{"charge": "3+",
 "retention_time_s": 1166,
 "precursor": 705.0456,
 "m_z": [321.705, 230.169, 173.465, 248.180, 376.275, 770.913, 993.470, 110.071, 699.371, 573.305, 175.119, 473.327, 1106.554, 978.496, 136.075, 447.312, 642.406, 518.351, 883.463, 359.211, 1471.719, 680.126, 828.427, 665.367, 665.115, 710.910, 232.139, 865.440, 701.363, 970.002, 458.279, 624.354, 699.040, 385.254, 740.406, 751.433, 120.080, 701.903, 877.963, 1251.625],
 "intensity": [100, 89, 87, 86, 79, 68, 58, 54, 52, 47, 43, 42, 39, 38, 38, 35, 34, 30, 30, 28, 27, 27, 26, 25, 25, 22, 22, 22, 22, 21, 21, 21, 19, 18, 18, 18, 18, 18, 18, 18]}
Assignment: (tmt)-EVN(deam)GAYEIHLDTRPLR [confident, 99%]
Mods: a TMT 6/10/11-plex tag on the N-terminus and deamidation on N3
Calculated mass: 2112.1167 Da
Matched intensity: 56%
Bond coverage: 9 of 15
Source protein: NONE-like protein (CTHT_0008190, G0RZZ7)
Residues: 122-137
Precursor neutral mass: 2112.115 Da
Residues whose order the peaks leave open: G4-A5, Y6-E7, H9-D11, T12-R13, P14-L15
Peak labels:
* 175.119 = y1
* 385.254 = y3
* 642.406 = y5
* 321.705 = y5++
* 770.913 = y13++
* 828.427 = y14++
* 877.963 = y15++
* 359.211 = b1
* 458.279 = b2
* 573.305 = b3
* 701.363 = b5
* 993.470 = b7
* 1106.554 = b8
* 1471.719 = b11
* 970.002 = b15++
* 740.406 = y6-NH3
* 699.040 = precursor-H2O+++
* 699.371 = precursor-NH3+++
* 110.071 = H immonium
* 136.075 = Y immonium
* 230.169 = cleaved tag

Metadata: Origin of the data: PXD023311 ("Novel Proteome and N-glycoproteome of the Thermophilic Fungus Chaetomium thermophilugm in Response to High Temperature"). Origin (species): Thermochaetoides thermophila. The sample: strain: CGMCC 3.17990; material: mycelium; medium: CCM medium; time: 3 days growth; temperature: 30, 50 and 55 °C mixed in one TMT set; fraction: 11. Digestion was done with trypsin. MS2 spectra: HCD, acquired on Q Exactive Plus.